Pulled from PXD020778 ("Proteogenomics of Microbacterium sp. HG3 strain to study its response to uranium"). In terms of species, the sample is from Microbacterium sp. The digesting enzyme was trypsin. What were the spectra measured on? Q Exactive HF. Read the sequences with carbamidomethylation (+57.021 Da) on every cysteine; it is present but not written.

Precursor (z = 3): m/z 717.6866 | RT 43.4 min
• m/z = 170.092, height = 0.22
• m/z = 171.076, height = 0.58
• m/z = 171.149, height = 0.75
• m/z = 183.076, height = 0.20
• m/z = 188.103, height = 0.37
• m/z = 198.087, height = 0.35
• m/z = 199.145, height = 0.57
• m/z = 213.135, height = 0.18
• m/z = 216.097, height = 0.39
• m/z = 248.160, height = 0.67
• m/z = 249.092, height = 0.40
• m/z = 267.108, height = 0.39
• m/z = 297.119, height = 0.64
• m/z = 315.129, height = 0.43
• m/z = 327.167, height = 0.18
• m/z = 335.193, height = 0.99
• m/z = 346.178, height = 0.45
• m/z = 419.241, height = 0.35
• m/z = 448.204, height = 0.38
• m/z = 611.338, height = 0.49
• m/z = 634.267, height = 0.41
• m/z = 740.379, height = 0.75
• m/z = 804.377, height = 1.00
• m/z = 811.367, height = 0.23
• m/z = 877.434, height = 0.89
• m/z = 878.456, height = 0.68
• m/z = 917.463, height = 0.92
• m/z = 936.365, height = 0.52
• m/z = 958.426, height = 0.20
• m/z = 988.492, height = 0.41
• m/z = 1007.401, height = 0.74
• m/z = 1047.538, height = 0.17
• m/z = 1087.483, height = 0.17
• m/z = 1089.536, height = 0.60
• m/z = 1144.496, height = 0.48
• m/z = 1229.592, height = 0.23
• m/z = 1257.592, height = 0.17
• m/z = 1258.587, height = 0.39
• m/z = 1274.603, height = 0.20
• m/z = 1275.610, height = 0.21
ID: QSGVGREGGFEGIHEYLSTK
Posterior probability: 90%
Alternative assignments: none found
Mods: none
Calculated mass: 2150.0392 Da
Precursor error: -0.6 ppm
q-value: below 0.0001
Order not shown by the fragments: Q1-S2, G3-E11, G12-I13, Y16-L17, T19-K20
Peak assignments: 188.103 a2, 198.087 b2-H2O, 216.097 b2, 248.160 y2, 335.193 y3, 611.338 y5, 740.379 y6, 811.367 b9-NH3, 877.434 y7, 958.426 b10-NH3, 1047.538 y9, 1087.483 b11-NH3, 1144.496 b12-NH3, 1257.592 b13-NH3, 1274.603 b13, 1275.610 b13 isotope